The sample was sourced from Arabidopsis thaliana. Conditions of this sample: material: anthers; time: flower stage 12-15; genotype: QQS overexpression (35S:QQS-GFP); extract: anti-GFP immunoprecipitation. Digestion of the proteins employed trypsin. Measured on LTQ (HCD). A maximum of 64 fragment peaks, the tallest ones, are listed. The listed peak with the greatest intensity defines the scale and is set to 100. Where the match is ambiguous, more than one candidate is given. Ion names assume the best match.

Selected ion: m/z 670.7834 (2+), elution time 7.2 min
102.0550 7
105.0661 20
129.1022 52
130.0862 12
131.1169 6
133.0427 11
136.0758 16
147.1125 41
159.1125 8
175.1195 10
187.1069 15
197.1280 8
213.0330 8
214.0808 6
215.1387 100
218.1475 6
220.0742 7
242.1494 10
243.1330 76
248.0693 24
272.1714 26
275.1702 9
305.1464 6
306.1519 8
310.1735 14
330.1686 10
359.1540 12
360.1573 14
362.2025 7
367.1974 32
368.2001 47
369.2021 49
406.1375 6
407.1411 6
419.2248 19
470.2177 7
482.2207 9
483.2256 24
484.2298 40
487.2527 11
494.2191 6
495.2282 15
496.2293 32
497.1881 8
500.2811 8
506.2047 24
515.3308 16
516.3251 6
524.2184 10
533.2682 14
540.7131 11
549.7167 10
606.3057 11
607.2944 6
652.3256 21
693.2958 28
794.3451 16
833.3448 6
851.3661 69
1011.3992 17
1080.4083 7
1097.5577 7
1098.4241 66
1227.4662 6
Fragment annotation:
m/z 147.1125: y1
m/z 218.1475: y2
m/z 275.1702: y3
m/z 362.2025: y4
m/z 419.2248: y5
m/z 533.2682: y6
m/z 693.2958: y7
m/z 794.3451: y8
m/z 851.3661: y9
m/z 1011.3992: y10
m/z 506.2047: y10++
m/z 1098.4241: y11
m/z 549.7167: y11++
m/z 1227.4662: y12
m/z 243.1330: b2
m/z 330.1686: b3
m/z 129.1022: y1-H2O
m/z 130.0862: y1-NH3
m/z 833.3448: y9-H2O
m/z 1080.4083: y11-H2O
m/z 540.7131: y11-H2O++
m/z 215.1387: a2
m/z 220.0742: internal SC[Carbamidomethyl]-CO
m/z 248.0693: internal SC[Carbamidomethyl]
m/z 406.1375: internal SC[Carbamidomethyl]GT
m/z 102.0550: imm(E)
m/z 133.0427: imm(C(cam))
Assignment: LESC[Carbamidomethyl]GTC[Carbamidomethyl]NGSGAK - 99%
Calculated monoisotopic mass: 1339.5497 Da; Mass error: +1.9 ppm; Matched intensity: 54%; Bonds covered: 12 of 12; Neutral mass: 1339.552 Da; Stretches of unproven order: none